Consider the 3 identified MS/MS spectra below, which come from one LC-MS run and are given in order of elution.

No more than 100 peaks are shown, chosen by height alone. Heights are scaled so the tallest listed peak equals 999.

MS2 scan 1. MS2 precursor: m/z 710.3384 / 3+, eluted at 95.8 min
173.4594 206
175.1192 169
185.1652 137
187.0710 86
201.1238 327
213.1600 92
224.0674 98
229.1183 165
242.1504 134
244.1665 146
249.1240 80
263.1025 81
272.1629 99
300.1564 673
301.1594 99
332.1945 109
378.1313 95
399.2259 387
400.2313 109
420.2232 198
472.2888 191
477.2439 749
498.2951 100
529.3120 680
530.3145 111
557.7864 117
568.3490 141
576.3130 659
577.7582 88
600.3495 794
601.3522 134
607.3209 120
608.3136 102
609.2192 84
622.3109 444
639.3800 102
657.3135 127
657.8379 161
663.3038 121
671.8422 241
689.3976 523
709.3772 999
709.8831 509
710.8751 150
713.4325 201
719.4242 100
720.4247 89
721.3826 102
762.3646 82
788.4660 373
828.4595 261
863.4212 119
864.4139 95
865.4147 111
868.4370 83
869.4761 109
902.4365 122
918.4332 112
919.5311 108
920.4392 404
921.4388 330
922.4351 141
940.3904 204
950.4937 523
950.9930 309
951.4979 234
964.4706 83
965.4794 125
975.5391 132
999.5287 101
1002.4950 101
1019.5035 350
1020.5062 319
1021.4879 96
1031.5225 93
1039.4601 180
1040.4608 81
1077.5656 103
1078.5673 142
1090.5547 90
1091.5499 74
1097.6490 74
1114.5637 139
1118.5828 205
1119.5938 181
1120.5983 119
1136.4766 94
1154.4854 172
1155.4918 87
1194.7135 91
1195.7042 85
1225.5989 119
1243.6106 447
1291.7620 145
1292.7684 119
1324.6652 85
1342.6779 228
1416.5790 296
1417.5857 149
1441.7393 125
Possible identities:
#1 EHINLGC[+58.0055]DVDFDIAGPSIR (90%)
Explained peaks:
175.1192 y1
300.1564 DIA internal
301.1594 DIA internal+i
378.1313 DFD internal
472.2888 y4
529.3120 y5
530.3145 y5+i
600.3495 y6
601.3522 y6+i
607.3209 b5
713.4325 y7
828.4595 y8
940.3904 b8
975.5391 y9
1039.4601 b9
1040.4608 b9+i
1090.5547 y10
1091.5499 y10+i
1136.4766 b10-H2O
1154.4854 b10
1155.4918 b10+i
1416.5790 b12
1417.5857 b12+i
Apparently also in the isolation window: GALVIVNDLGGDFK [z=2] - b3 242.1504, y8 865.4147, y9 964.4706, y10 1077.5656

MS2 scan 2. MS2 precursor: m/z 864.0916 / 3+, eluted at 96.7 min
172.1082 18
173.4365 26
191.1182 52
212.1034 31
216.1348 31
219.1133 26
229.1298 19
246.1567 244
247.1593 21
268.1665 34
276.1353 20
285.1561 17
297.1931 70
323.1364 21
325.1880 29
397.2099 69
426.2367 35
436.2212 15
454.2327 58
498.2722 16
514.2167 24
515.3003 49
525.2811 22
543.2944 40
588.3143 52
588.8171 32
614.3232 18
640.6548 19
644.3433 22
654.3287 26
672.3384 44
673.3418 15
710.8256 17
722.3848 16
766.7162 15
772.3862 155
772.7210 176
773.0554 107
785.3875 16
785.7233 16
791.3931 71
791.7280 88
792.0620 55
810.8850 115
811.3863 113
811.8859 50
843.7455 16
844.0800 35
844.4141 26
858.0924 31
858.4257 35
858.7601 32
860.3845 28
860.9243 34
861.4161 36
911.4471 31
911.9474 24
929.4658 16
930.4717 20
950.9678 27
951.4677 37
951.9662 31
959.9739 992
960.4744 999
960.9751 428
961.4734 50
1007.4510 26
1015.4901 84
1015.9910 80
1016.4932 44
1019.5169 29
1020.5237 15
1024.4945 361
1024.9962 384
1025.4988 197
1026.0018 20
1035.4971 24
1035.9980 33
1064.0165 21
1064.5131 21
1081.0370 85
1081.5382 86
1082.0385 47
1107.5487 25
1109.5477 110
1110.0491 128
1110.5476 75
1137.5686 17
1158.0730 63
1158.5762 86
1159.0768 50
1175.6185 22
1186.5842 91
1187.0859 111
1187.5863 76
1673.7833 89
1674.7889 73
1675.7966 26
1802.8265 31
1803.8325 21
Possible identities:
#1 AFGPGLEPTGC[+58.0055]IVDRPAEFTIDAR (90%)
Explained peaks:
191.1182 a2
212.1034 GPG internal
219.1133 b2
229.1298 y2-NH3
246.1567 y2
247.1593 y2+i
268.1665 PGL internal
276.1353 b3
325.1880 GPGL internal
397.2099 PGLE internal
515.3003 a6
525.2811 b6-H2O
543.2944 b6
588.3143 y10(2+)
588.8171 y10(2+)+i
644.3433 a7
654.3287 b7-H2O
672.3384 b7
673.3418 b7+i
722.3848 y6
772.3862 y21(3+)
772.7210 y21(3+)+i
773.0554 y21(3+)+2i
791.3931 y22(3+)
791.7280 y22(3+)+i
792.0620 y22(3+)+2i
858.0924 parent-H2O(3+)
858.4257 parent-H2O(3+)+i
858.7601 parent-H2O(3+)+2i
860.9243 y15(2+)
861.4161 y15(2+)+i
911.4471 y16(2+)
911.9474 y16(2+)+i
950.9678 y17-H2O(2+)
951.4677 y17-NH3(2+)
951.9662 y17-NH3(2+)+i
959.9739 y17(2+)
960.4744 y17(2+)+i
960.9751 y17(2+)+2i
961.4734 y17(2+)+3i
1015.4901 y18-H2O(2+)
1015.9910 y18-H2O(2+)+i
1016.4932 y18-H2O(2+)+2i
1019.5169 y9
1020.5237 y9+i
1024.4945 y18(2+)
1024.9962 y18(2+)+i
1025.4988 y18(2+)+2i
1026.0018 y18(2+)+3i
1081.0370 y19(2+)
1081.5382 y19(2+)+i
1082.0385 y19(2+)+2i
1109.5477 y20(2+)
1110.0491 y20(2+)+i
1110.5476 y20(2+)+2i
1158.0730 y21(2+)
1158.5762 y21(2+)+i
1159.0768 y21(2+)+2i
1175.6185 y10
1186.5842 y22(2+)
1187.0859 y22(2+)+i
1187.5863 y22(2+)+2i

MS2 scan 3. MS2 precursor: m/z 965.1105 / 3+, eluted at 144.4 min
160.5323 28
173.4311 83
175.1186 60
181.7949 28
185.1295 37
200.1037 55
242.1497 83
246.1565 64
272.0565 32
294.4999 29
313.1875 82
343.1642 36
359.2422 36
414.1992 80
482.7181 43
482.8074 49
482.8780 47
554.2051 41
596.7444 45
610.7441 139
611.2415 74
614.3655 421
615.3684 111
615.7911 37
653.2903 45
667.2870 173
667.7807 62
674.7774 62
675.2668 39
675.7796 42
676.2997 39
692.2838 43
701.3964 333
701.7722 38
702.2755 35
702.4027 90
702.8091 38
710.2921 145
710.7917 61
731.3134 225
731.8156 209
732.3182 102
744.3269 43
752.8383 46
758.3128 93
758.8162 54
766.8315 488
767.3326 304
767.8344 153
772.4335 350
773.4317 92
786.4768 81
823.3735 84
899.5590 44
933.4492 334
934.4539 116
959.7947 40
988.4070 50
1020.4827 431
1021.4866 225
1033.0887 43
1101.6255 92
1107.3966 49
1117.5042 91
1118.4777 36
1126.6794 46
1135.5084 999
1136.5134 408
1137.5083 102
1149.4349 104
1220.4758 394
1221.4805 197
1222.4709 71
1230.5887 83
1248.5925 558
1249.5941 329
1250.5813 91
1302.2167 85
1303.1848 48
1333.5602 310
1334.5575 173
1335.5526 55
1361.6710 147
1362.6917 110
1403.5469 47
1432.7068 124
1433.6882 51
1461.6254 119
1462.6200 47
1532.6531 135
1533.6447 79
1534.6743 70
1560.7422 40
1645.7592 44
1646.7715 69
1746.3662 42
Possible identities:
#1 LDNLHSC[+58.0055]FC[+58.0055]ALQALIDSC[+58.0055]ASPASLAR (90%)
Explained peaks:
175.1186 y1
185.1295 AL internal
200.1037 QA internal
242.1497 LQ internal
246.1565 y2
313.1875 ALQ internal
343.1642 b3
359.2422 y3
610.7441 b10(2+)
611.2415 b10(2+)+i
614.3655 y6
615.3684 y6+i
615.7911 y12-H2O(2+)
667.2870 b11(2+)
667.7807 b11(2+)+i
701.3964 y7
702.4027 y7+i
731.3134 b12(2+)
731.8156 b12(2+)+i
732.3182 b12(2+)+2i
758.3128 b13-NH3(2+)
758.8162 b13-NH3(2+)+i
766.8315 b13(2+)
767.3326 b13(2+)+i
767.8344 b13(2+)+2i
772.4335 y8
773.4317 y8+i
823.3735 b14(2+)
933.4492 y9
934.4539 y9+i
1020.4827 y10
1021.4866 y10+i
1117.5042 y11-H2O
1118.4777 y11-NH3
1135.5084 y11
1136.5134 y11+i
1137.5083 y11+2i
1149.4349 b9
1220.4758 b10
1221.4805 b10+i
1222.4709 b10+2i
1230.5887 y12-H2O
1248.5925 y12
1249.5941 y12+i
1250.5813 y12+2i
1333.5602 b11
1334.5575 b11+i
1335.5526 b11+2i
1361.6710 y13
1362.6917 y13+i
1432.7068 y14
1433.6882 y14+i
1461.6254 b12
1462.6200 b12+i
1532.6531 b13
1533.6447 b13+i
1645.7592 b14
1646.7715 b14+i

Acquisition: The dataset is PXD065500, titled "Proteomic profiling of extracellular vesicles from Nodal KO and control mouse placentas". Species sampled: Mus musculus. Recorded for this sample: material: placental extracellular vesicles; time: embryonic day 10.5; extract: size exclusion chromatography EVs, gel band. Peptides were generated by digestion with trypsin. Instrument of acquisition: Orbitrap Fusion.